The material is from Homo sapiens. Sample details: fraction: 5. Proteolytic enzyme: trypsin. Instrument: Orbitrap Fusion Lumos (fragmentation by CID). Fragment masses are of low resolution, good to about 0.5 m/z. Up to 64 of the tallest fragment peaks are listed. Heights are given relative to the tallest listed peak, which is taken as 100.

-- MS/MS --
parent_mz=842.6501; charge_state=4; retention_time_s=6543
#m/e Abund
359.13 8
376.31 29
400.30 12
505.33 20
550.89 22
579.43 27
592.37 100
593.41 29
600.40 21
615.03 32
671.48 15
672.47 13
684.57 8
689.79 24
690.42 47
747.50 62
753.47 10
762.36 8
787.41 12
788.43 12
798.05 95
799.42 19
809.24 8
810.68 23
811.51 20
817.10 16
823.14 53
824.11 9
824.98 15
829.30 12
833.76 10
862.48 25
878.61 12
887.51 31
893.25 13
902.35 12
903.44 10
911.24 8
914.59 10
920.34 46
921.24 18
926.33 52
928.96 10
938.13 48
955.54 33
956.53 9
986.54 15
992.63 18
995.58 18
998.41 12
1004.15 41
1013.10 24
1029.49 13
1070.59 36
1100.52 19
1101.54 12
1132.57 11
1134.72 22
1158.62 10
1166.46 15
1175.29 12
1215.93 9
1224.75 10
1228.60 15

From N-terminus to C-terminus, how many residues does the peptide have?
It has 27 residues.

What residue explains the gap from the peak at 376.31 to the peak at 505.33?
Difference 129.02, in line with glutamate (E) (residue mass 129.04).

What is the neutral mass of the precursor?
Multiplying (m/z − 1.00728) by 4 gives a neutral mass of 3366.571 Da.

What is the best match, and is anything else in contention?
[+229.1629]-AVSIAQDDAGADDWETDPDFVNDVSEK[+229.1629]
Posterior probability: 0.99

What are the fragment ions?
y1	376.31
y2	505.33
y3	592.37
y6	920.34
y11++	747.50
y12++	798.05
y13++	862.48
y14++	955.54
y15++	1013.10
y16++	1070.59
y18++	1134.72
b2	400.30
b4	600.40
b5	671.48
b6	799.42
b7	914.59
b8	1029.49
b9	1100.52
b11	1228.60
b11++	615.03
b14++	823.14
b15++	887.51
b16++	938.13
b17++	995.58
b20++	1175.29
b21++	1224.75
y15-H2O++	1004.15
b15-H2O++	878.61
b16-H2O++	928.96
b17-H2O++	986.54
y3 13C	593.41
y6 13C	921.24

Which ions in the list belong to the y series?
y1, y2, y3, y6, y11, y12, y13, y14, y15, y16 and y18.